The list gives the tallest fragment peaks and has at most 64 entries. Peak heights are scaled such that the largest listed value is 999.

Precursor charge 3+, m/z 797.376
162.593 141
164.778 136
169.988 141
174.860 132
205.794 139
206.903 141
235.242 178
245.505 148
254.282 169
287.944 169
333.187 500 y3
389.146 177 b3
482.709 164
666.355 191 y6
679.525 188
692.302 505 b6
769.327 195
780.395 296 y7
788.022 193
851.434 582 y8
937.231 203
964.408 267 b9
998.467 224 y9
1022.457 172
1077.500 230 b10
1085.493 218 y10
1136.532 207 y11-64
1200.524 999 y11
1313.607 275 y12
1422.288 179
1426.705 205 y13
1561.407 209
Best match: LC[Carbamidomethyl]DFGVSGQLIDSM[Oxidation]ANSFVGTR (almost certain)
Calculated mass: 2389.1042 Da; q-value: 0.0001; Measured neutral mass: 2389.106 Da; Residues the ladder does not order: L1-D3, F4-V6, S7-Q9, S17-V19, G20-R22

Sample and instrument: Source organism: Homo sapiens. The proteins underwent trypsin digestion. MS2 spectra: HCD, acquired on Orbitrap Fusion Lumos.